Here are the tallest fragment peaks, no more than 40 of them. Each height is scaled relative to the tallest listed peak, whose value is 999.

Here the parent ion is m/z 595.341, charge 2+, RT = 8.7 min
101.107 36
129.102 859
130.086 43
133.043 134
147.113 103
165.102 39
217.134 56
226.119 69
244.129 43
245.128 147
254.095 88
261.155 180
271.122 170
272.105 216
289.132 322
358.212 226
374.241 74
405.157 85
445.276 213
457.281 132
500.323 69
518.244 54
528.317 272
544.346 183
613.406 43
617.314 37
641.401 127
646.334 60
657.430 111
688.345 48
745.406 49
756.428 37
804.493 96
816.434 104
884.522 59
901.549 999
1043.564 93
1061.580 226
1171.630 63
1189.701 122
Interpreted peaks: 147.11 (y1 +K), 261.16 (y2 +N), 374.24 (y3 +L), 445.28 (y4 +A), 544.35 (y5 +V), 657.43 (y6 +I), 804.49 (y7 +F), 901.55 (y8 +P), 1061.58 (y9 +C[Carbamidomethyl]), 289.13 (b2 +KC[Carbamidomethyl]), 646.33 (b5 +PFI), 745.41 (b6 +V), 816.43 (b7 +A), 1043.56 (b9 +LN), 129.10 (y1-H2O), 130.09 (y1-NH3), 244.13 (y2-NH3), 884.52 (y8-NH3), 271.12 (b2-H2O), 272.11 (b2-NH3), 101.11 (a1), 217.13 (internal PF-CO), 245.13 (internal PF), 358.21 (internal PFI), 405.16 (internal C[Carbamidomethyl]PF), 457.28 (internal PFIV), 518.24 (internal C[Carbamidomethyl]PFI), 528.32 (internal PFIVA), 641.40 (internal PFIVAL), 133.04 (immonium C(cam))
Assignment: KC[Carbamidomethyl]PFIVALNK
Probability correct: 99%
PTMs: carbamidomethylation on C2; Matched intensity: 90%; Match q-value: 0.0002

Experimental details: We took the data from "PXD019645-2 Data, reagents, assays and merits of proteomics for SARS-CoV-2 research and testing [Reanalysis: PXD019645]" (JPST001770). Digestion of the proteins employed trypsin. Run on Orbitrap Fusion Lumos.